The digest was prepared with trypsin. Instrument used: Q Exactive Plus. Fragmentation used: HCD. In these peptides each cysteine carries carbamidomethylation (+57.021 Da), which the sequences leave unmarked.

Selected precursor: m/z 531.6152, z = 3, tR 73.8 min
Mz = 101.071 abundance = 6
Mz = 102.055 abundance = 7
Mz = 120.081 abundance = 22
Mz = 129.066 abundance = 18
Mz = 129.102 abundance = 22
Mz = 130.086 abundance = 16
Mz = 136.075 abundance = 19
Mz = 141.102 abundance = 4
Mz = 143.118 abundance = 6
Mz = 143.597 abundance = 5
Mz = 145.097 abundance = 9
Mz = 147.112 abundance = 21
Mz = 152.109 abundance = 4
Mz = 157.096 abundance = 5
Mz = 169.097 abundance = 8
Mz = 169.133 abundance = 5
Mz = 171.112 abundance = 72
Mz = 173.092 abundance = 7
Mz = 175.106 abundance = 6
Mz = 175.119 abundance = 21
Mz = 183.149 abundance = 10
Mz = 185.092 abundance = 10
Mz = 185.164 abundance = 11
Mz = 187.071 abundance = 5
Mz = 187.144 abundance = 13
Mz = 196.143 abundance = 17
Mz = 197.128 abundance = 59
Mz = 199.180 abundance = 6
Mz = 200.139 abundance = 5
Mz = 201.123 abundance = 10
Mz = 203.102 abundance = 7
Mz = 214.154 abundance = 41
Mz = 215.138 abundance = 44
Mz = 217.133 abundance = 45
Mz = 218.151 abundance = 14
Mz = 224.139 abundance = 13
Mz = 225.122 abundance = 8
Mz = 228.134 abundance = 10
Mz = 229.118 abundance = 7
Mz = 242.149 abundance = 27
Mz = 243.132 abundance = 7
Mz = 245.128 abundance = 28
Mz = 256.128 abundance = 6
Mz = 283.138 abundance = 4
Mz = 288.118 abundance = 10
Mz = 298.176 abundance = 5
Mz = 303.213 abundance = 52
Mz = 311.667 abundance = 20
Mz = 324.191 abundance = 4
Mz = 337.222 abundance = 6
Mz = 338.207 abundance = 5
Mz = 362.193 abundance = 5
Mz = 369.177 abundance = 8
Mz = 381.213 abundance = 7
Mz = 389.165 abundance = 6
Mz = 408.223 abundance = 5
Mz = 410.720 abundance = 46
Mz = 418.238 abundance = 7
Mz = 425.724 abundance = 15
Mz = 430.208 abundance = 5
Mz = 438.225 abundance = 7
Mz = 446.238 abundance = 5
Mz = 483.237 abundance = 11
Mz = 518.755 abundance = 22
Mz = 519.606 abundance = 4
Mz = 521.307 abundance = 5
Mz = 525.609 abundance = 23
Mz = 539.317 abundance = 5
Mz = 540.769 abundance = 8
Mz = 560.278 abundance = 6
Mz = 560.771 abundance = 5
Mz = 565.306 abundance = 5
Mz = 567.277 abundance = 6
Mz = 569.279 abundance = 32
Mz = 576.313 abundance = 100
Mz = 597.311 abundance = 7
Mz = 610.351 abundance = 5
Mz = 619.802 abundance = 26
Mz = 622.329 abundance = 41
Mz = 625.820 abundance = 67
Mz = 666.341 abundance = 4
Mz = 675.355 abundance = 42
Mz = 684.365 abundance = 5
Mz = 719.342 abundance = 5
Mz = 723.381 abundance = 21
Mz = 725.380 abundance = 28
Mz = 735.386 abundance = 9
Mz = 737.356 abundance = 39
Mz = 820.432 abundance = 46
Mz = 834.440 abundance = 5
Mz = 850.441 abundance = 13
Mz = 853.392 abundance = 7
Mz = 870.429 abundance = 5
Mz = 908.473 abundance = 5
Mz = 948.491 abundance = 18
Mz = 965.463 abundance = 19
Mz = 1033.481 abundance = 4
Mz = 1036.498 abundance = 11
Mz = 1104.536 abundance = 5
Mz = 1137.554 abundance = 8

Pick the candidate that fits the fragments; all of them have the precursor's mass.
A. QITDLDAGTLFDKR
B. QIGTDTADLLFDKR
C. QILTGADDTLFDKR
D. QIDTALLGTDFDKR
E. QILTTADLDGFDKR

E, i.e. QILTTADLDGFDKR.

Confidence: 0.99
Explained peaks: 101.071 [a1]; 120.081 [immonium F]; 143.597 [y2-NH3 2+]; 152.109 [y2 2+]; 175.119 [y1]; 214.154 [a2]; 224.139 [b2-H2O]; 225.122 [b2-NH3]; 242.149 [b2]; 288.118 [TAD internal]; 303.213 [y2]; 311.667 [y5 2+]; 337.222 [b3-H2O]; 338.207 [b3-NH3]; 369.177 [y6 2+]; 389.165 [TTAD internal]; 418.238 [y3]; 425.724 [y7 2+]; 483.237 [y8 2+]; 518.755 [y9 2+]; 525.609 [parent-H2O 3+]; 539.317 [b5-H2O]; 560.278 [y10-H2O 2+]; 560.771 [y10-NH3 2+]; 565.306 [y4]; 569.279 [y10 2+]; 610.351 [b6-H2O]; 619.802 [y11 2+]; 622.329 [y5]; 719.342 [y6-H2O]; 725.380 [b7-H2O]; 737.356 [y6]; 850.441 [y7]; 965.463 [y8]; 1036.498 [y9]; 1137.554 [y10]